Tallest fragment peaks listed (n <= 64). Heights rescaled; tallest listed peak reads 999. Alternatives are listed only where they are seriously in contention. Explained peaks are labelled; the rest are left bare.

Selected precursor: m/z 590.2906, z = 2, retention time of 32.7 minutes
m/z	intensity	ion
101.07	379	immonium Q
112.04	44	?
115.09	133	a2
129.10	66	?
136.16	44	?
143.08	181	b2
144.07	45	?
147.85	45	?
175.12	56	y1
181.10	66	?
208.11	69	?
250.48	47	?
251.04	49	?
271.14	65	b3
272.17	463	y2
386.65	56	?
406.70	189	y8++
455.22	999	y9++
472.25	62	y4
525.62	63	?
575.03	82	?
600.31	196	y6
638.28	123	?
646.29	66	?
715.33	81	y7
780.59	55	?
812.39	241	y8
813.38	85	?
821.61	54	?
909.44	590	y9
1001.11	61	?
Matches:
- AAQPPDGAAEPR (99%)
Modified residues: none; Precursor error: -1.1 ppm; Share of listed intensity explained: 76%; Backbone bonds with an ion: 8 of 11; Precursor neutral mass: 1178.567 Da

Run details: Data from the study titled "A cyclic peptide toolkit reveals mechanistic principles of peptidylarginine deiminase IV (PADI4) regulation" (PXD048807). The sample was prepared from Mus musculus. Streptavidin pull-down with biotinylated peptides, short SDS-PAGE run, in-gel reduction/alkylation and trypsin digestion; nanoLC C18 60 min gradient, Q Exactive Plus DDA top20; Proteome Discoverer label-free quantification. Recorded for this sample: strain: E14 mouse embryonic stem cells; material: cell lysate; genotype: stable expression of human PADI4; extract: cyclic peptide pull-down. Proteins were subjected to digestion with trypsin. Peptide fragmentation: HCD.